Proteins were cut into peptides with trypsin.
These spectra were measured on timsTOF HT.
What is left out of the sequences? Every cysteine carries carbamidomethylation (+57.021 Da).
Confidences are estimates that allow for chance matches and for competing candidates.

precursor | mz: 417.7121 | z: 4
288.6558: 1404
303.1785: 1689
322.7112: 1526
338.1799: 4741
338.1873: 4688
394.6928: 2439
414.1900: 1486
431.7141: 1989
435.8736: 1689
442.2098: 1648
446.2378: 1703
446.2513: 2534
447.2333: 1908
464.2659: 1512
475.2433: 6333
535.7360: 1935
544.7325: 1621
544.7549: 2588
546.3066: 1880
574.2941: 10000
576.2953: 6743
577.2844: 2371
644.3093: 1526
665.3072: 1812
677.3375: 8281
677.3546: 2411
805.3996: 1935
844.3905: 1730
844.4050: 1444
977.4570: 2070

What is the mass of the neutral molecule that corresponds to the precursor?
A neutral mass of 1666.819 Da follows from (m/z − 1.00728) × 4.

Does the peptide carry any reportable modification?
Nope.

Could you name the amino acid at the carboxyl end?
R (arginine).

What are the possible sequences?
QVVHVQDGQTTHYR (prob. 99%)

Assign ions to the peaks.
y2 (338.1799); y3 (475.2433); y4 (576.2953); y5 (677.3375); y6 (805.3996); y7 2+ (431.7141); y8 (977.4570); b4 (464.2659); y6-NH3 2+ (394.6928); y7-H2O (844.4050); y9-NH3 2+ (544.7325); b4-H2O (446.2513); b4-NH3 (447.2333); b5-NH3 (546.3066)

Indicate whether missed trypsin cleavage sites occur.
There are none.

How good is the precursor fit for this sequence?
Calculated m/z 417.7117 implies an error of +1.0 ppm.

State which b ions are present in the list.
b4.

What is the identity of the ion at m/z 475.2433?
m/z: 475.2433 | Ion: y3 | Description: the last 3 residues (HYR), charge 1+